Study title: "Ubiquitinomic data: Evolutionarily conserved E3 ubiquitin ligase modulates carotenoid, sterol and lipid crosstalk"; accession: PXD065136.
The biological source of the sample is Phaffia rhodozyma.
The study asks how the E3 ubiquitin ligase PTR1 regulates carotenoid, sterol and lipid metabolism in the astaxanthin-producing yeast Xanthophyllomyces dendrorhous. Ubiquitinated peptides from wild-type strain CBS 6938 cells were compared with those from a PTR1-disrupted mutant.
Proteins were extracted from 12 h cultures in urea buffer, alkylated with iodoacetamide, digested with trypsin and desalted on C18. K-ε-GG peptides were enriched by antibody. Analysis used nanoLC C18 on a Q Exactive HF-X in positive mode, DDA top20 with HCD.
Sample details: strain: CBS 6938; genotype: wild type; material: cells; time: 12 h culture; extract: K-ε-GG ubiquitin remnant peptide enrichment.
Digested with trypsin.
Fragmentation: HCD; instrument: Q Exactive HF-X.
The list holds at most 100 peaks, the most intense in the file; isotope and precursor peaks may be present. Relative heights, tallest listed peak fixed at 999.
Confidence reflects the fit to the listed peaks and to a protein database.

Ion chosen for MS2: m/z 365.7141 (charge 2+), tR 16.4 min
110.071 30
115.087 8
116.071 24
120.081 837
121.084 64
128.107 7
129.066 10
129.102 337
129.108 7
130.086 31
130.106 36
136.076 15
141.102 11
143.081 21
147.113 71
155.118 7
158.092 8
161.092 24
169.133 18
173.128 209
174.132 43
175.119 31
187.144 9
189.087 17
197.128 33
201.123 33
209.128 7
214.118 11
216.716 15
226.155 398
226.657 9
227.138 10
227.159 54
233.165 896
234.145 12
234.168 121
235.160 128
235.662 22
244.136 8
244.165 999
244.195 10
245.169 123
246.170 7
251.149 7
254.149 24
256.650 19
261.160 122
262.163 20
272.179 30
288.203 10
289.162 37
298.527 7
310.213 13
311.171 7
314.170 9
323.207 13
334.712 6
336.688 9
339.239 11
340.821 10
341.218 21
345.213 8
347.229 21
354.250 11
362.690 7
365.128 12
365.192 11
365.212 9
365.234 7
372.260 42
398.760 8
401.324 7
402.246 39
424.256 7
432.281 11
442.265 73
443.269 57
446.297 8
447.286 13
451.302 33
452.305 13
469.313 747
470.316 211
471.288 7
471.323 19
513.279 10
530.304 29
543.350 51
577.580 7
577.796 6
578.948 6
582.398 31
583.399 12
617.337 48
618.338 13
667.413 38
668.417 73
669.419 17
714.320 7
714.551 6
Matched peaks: y1-NH3 at 158.092, a2 at 173.128, a2 13C at 174.132, y1 at 175.119, b2 at 201.123, y3 at 289.162, b3-H2O at 311.171, y4 at 402.246, b4-H2O at 424.256, b4 at 442.265, y5-NH3 at 513.279, y5 at 530.304, y6 at 617.337, y6 13C at 618.338
Proposed sequence: LSQLGGR
Reliability: probable
Other contenders: none found
Precursor error: +0.4 ppm
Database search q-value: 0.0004
Protein match: Arsenical pump-driving atpase (A0A0F7SLX5)
Protein positions: 184-190
Species: Phaffia rhodozyma
Neutral mass: 729.414 Da
Order not fixed by the main ion series: none